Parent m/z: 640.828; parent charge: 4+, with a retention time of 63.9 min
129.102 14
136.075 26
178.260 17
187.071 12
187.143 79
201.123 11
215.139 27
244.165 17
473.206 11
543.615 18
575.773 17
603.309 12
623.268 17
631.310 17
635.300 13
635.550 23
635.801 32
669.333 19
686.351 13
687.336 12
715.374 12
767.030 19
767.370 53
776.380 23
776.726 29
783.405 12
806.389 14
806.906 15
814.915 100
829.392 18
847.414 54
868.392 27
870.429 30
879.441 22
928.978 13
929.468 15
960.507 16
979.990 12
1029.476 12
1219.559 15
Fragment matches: y1-H2O+ (129.102) | a2+ (187.143) | int TV (201.123) | b2+ (215.139) | b4-NH3+ (473.206) | y14+++ (543.615) | b5+ (603.309) | int PSKNNQ (669.333) | b6-H2O+ (686.351) | b6-NH3+ (687.336) | y6+ (776.380) | y14-NH3++ (806.389) | y14++ (814.915) | y7-H2O+ (829.392) | y7+ (847.414) | y15-H2O++ (870.429) | y15++ (879.441) | y16++ (928.978) | y8+ (960.507)
Candidates:
* TLQM(ox)LTVEPSKNNQIANEEKEK, fairly confident, 90%
Modified residues: oxidation on M4 | Elemental formula: C107H182N30O40S | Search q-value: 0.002

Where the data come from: Sample details: organism: Saccharomyces cerevisiae. The proteins were cleaved with trypsin. Acquired with HCD fragmentation.